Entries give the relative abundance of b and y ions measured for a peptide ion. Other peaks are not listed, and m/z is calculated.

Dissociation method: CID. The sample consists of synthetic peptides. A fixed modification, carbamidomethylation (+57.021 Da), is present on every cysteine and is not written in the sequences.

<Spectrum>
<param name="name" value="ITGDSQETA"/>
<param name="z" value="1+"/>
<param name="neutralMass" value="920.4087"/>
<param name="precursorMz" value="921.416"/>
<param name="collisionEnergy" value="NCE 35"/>
<masses>387.1874 448.2038 474.2195 535.2358 602.2780 650.2628 707.2842 731.3206 808.3319 832.3683</masses>
<heights>3 5 1 4 29 2 23 100 13 73</heights>
<label>"b4" "y4" "b5" "y5" "b6" "y6" "y7" "b7" "y8" "b8"</label>
</Spectrum>

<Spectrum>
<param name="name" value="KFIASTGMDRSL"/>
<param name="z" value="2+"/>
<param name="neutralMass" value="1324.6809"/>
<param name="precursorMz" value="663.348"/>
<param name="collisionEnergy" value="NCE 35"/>
<masses>276.1707 375.2350 389.2547 390.1895 460.2918 490.2620 547.3239 554.2844 597.8004 599.3002 621.3025 648.3715 678.3239 705.3930 779.3716 836.4335 866.4036 937.4407 951.4604 1050.5248 1197.5933</masses>
<heights>10 24 12 2 25 9 10 16 14 5 9 11 40 2 39 4 84 100 21 84 66</heights>
<label>"b2" "y3" "b3" "y7^2" "b4" "y4" "b5" "b10^2" "b11^2" "y11^2" "y5" "b6" "y6" "b7" "y7" "b8" "y8" "y9" "b9" "y10" "y11"</label>
</Spectrum>

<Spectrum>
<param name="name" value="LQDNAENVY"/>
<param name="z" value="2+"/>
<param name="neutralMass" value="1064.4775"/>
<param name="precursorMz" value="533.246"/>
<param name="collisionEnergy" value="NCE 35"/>
<masses>182.0812 242.1499 281.1496 357.1768 395.1925 471.2198 524.2351 542.2569 595.2722 671.2995 709.3151 785.3424 824.3421 884.4108</masses>
<heights>48 8 5 4 20 2 63 11 4 52 16 27 2 100</heights>
<label>"y1" "b2" "y2" "b3" "y3" "b4" "y4" "b5" "y5" "b6" "y6" "b7" "y7" "b8"</label>
</Spectrum>

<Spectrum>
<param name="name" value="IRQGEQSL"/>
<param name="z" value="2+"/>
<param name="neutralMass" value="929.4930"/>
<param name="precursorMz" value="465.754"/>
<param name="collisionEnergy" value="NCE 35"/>
<masses>219.1339 270.1924 347.1925 356.6905 398.2510 400.2065 409.2118 455.2725 533.2566 584.3151 661.3151 712.3737 799.4057 817.4163</masses>
<heights>35 28 12 11 6 100 16 6 2 28 33 68 22 6</heights>
<label>"y2" "b2" "y3" "b6^2" "b3" "b7^2" "y7^2" "b4" "y5" "b5" "y6" "b6" "b7" "y7"</label>
</Spectrum>

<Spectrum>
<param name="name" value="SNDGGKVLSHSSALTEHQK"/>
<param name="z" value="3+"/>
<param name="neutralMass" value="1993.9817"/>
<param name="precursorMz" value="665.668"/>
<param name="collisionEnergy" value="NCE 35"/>
<masses>202.0822 275.1714 317.1092 321.6639 374.1306 378.2060 386.2034 412.2303 413.7245 429.7194 431.1521 457.2405 498.2489 500.7565 541.2729 559.2471 569.2860 585.2809 612.8020 620.7994 642.3206 658.3155 669.3441 677.3415 718.8782 727.8654 755.4046 771.3995 782.9257 792.3867 811.4365 826.4418 839.9472 858.4316 860.9161 897.4607 913.4738 924.9454 954.4821 995.4905 1000.5058 1137.5647 1224.5967</masses>
<heights>7 14 15 2 3 3 2 29 14 7 5 3 42 19 83 12 27 19 41 53 88 12 5 12 68 7 63 17 17 25 20 44 86 24 83 100 76 51 2 12 75 2 3</heights>
<label>"b2" "y2" "b3" "y5^2" "b4" "y6^2" "b8^2" "y3" "y7^2" "b9^2" "b5" "y8^2" "b10^2" "y9^2" "y4" "b6" "y10^2" "b12^2" "y11^2" "b13^2" "y5" "b7" "y12^2" "b14^2" "y13^2" "b15^2" "y6" "b8" "y14^2" "b16^2" "y15^2" "y7" "y16^2" "b9" "b17^2" "y17^2" "y8" "b18^2" "y18^2" "b10" "y9" "y10" "y11"</label>
</Spectrum>

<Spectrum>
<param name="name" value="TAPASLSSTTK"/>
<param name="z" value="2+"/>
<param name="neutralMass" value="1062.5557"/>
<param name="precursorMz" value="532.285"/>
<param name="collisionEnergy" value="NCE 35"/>
<masses>173.0921 436.2402 446.2427 523.2722 723.3883 891.4782</masses>
<heights>2 1 100 8 2 9</heights>
<label>"b2" "y4" "y9^2" "y5" "y7" "y9"</label>
</Spectrum>

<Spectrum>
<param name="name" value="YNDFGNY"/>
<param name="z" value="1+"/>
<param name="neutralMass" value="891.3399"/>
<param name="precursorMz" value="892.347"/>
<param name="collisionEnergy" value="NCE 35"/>
<masses>296.1241 353.1456 393.1405 500.2140 540.2089 597.2303 615.2409 711.2733 729.2839</masses>
<heights>3 10 8 35 69 44 16 100 5</heights>
<label>"y2" "y3" "b3" "y4" "b4" "b5" "y5" "b6" "y6"</label>
</Spectrum>

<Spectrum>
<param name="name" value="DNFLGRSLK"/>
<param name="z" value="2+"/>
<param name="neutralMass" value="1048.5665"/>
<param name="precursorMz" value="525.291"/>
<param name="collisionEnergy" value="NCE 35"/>
<masses>230.0771 260.1969 337.2214 347.2289 377.1456 395.6957 410.7556 452.2378 467.7771 490.2296 503.3300 560.3515 673.4355 703.3522 790.3842 820.5040 903.4683</masses>
<heights>37 14 2 5 37 2 37 3 100 7 22 81 72 7 19 21 59</heights>
<label>"b2" "y2" "y6^2" "y3" "b3" "b7^2" "y7^2" "b8^2" "y8^2" "b4" "y4" "y5" "y6" "b6" "b7" "y7" "b8"</label>
</Spectrum>

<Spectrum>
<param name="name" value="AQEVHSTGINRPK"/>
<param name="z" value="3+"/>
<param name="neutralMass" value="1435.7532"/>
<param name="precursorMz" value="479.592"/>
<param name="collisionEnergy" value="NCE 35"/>
<masses>200.1030 329.1456 342.7112 436.7511 462.2327 505.2805 514.3096 554.8147 597.3047 619.3360 683.3653 684.4152</masses>
<heights>8 2 1 4 5 8 5 16 3 100 4 4</heights>
<label>"b2" "b3" "y6^2" "y8^2" "b9^2" "y9^2" "y4" "y10^2" "b11^2" "y11^2" "y12^2" "y6"</label>
</Spectrum>

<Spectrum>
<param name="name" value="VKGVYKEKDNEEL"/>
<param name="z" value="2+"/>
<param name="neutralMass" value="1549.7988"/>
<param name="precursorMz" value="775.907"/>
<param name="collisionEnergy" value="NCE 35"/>
<masses>228.1707 285.1921 374.1796 384.2605 504.2300 547.3239 581.3168 619.2570 645.8381 662.3250 675.4188 710.3594 726.3724 747.3519 804.4614 876.3945 932.5564 1004.4895 1047.5834 1167.5529 1290.6688 1323.6427</masses>
<heights>4 4 3 1 7 5 2 6 37 37 7 100 12 11 9 4 16 19 26 23 3 23</heights>
<label>"b2" "b3" "y6^2" "b4" "y4" "b5" "b10^2" "y5" "b11^2" "y11^2" "b6" "b12^2" "y12^2" "y6" "b7" "y7" "b8" "y8" "b9" "y9" "b11" "y11"</label>
</Spectrum>

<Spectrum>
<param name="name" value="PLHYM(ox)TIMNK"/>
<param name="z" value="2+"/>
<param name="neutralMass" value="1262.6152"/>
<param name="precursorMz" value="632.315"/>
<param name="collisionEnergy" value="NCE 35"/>
<masses>211.1441 261.1557 348.2030 392.1962 505.2803 511.2664 527.2465 559.2621 583.7885 606.3279 658.3018 753.3633 759.3494 872.4335 916.4267 1003.4740 1053.4856 1117.5168 1166.5697</masses>
<heights>1 4 11 3 7 8 100 3 11 3 2 19 12 3 36 9 14 4 2</heights>
<label>"b2" "y2" "b3" "y3" "y4" "b4" "y8^2" "b9^2" "y9^2" "y5" "b5" "y6" "b6" "b7" "y7" "b8" "y8" "b9" "y9"</label>
</Spectrum>

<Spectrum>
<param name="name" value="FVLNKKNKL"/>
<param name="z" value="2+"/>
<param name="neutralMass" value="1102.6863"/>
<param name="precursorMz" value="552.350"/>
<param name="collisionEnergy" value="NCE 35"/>
<masses>247.1441 251.6710 260.1969 315.7185 360.2282 365.7342 372.7400 374.2398 422.7556 429.2820 474.2711 478.8162 486.8031 502.3347 602.3661 630.4297 730.4610 744.4727 844.5040 857.5567 956.6251 972.5989</masses>
<heights>9 1 5 1 2 8 3 3 3 29 17 17 100 14 2 6 4 13 3 20 2 2</heights>
<label>"b2" "y4^2" "y2" "y5^2" "b3" "b6^2" "y6^2" "y3" "b7^2" "y7^2" "b4" "y8^2" "b8^2" "y4" "b5" "y5" "b6" "y6" "b7" "y7" "y8" "b8"</label>
</Spectrum>